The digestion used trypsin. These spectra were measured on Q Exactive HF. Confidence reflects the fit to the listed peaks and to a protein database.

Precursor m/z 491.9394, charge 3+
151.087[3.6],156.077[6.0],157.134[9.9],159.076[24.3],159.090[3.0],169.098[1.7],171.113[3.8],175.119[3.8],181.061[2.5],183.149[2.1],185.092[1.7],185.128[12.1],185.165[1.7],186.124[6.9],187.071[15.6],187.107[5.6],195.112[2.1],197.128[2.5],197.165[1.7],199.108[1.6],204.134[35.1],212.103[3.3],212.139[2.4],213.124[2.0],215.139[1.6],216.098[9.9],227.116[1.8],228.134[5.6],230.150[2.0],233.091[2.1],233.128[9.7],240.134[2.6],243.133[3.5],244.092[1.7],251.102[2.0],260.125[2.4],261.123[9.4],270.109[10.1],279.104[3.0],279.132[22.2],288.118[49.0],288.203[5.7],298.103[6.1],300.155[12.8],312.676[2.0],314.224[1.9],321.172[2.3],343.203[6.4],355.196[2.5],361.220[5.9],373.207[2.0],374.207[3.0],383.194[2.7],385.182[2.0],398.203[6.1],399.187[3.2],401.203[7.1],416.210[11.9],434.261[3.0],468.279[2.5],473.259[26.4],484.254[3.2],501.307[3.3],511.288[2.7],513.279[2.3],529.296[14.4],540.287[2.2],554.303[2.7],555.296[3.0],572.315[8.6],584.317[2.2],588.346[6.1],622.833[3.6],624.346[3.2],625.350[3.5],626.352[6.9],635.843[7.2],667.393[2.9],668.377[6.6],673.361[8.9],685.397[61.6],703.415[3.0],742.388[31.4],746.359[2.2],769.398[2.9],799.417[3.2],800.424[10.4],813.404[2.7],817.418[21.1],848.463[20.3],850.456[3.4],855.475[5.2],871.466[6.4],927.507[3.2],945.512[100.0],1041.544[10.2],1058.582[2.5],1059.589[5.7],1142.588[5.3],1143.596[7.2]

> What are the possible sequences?
KTGQ[Deamidated]LPYLRPDGK
Posterior probability: 90%

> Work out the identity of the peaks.
ion	m/z
y2	204.13
y5	572.32
y6	685.40
y6++	343.20
y7	848.46
y8	945.51
y8++	473.26
y11++	622.83
y12++	673.36
b2	230.15
b4	416.21
b5	529.30
b6	626.35
b11++	635.84
y2-H2O	186.12
y2-NH3	187.11
y5-H2O	554.30
y5-NH3	555.30
y6-H2O	667.39
y6-NH3	668.38
y8-H2O	927.51
b2-H2O	212.14
b2-NH3	213.12
b4-H2O	398.20
b4-NH3	399.19
b5-H2O	511.29
internal TG	159.08
internal GQ[Deamidated]	187.07
internal Q[Deamidated]L-CO	215.14
internal PY-CO	233.13
internal Q[Deamidated]L	243.13
internal PY	261.12
internal PDG	270.11
internal TGQ[Deamidated]	288.12
internal GQ[Deamidated]L	300.16
internal LPY	374.21
internal TGQ[Deamidated]L	401.20
internal PYLRPD	742.39